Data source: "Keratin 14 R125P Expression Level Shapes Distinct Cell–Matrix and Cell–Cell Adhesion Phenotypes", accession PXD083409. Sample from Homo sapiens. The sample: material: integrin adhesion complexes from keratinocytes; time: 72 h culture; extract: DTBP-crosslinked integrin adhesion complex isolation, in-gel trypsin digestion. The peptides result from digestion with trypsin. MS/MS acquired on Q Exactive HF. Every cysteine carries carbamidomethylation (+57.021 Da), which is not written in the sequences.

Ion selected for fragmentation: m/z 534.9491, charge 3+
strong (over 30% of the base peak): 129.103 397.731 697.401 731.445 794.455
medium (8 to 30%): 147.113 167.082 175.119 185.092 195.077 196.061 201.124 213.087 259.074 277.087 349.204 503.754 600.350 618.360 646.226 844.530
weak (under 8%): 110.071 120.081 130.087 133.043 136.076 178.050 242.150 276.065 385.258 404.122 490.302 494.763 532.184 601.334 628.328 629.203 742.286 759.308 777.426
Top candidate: CDQQNIIIQNTKK (confident, 99%)
Mods: only the fixed ones; Calculated mass: 1601.8195 Da; Mass error: +3.7 ppm; Matched intensity: 30%; Cleavages seen: 9 of 12; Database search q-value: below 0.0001; Source protein: Isoform 3 of Dystonin (DST, Q03001-3); Organism: Homo sapiens; Neutral mass: 1601.825 Da
Explained peaks: 147.11 is y1 | 490.30 is y4 | 618.36 is y5 | 731.45 is y6 | 844.53 is y7 | 276.07 is b2 | 404.12 is b3 | 532.18 is b4 | 646.23 is b5 | 759.31 is b6 | 129.10 is y1-H2O | 130.09 is y1-NH3 | 601.33 is y5-NH3 | 629.20 is b5-NH3 | 742.29 is b6-NH3 | 133.04 is a1